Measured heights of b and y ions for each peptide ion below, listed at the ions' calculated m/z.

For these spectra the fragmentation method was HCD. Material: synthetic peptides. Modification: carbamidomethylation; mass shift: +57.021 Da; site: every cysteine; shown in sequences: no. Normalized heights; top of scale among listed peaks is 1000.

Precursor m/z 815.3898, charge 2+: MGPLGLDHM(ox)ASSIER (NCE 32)
175.119(690) [y1+]
189.069(109) [b2+]
286.122(1000) [b3+]
304.162(157) [y2+]
399.206(91) [b4+]
417.246(96) [y3+]
456.228(273) [b5+]
473.724(114) [y8++]
504.278(197) [y4+]
531.238(55) [y9++]
569.312(186) [b6+]
587.780(52) [y10++]
591.310(399) [y5+]
616.290(463) [y11++]
662.347(640) [y6+]
672.832(71) [y12++]
684.339(182) [b7+]
721.359(811) [y13++]
749.870(452) [y14++]
809.382(254) [y7+]
821.397(180) [b8+]
946.441(593) [y8+]
968.433(51) [b9+]
1039.470(38) [b10+]
1061.468(463) [y9+]
1126.502(33) [b11+]
1174.552(157) [y10+]
1213.534(66) [b12+]
1231.574(469) [y11+]
1326.618(55) [b13+]
1344.658(90) [y12+]
1455.661(45) [b14+]

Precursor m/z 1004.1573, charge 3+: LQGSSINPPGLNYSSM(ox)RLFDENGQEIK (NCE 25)
147.113(12) [y1+]
242.150(154) [b2+]
260.197(20) [y2+]
299.171(59) [b3+]
386.203(36) [b4+]
389.239(6) [y3+]
473.235(34) [b5+]
574.320(7) [y5+]
586.320(54) [b6+]
688.362(13) [y6+]
700.362(159) [b7+]
797.415(18) [b8+]
817.405(68) [y7+]
835.396(18) [y14++]
916.928(15) [y15++]
932.432(9) [y8+]
966.486(33) [b18++]
973.949(34) [y16++]
1030.491(9) [y17++]
1059.002(24) [y18++]
1064.573(8) [b11+]
1097.533(8) [b20++]
1107.528(141) [y19++]
1156.055(1000) [y20++]
1213.076(353) [y21++]
1219.076(13) [b22++]
1269.618(66) [y22++]
1313.134(59) [y23++]
1356.650(22) [y24++]
1376.138(16) [b25++]
1385.161(148) [y25++]
1495.721(10) [y12+]

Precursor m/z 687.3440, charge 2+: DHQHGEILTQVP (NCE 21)
116.071(50) [y1+]
215.139(49) [y2+]
343.198(11) [y3+]
444.245(11) [y4+]
465.725(9) [b8++]
516.249(13) [b9++]
580.278(454) [b10++]
629.812(1000) [b11++]
817.359(21) [b7+]
930.443(35) [b8+]
1031.490(11) [b9+]
1159.549(39) [b10+]
1258.617(29) [b11+]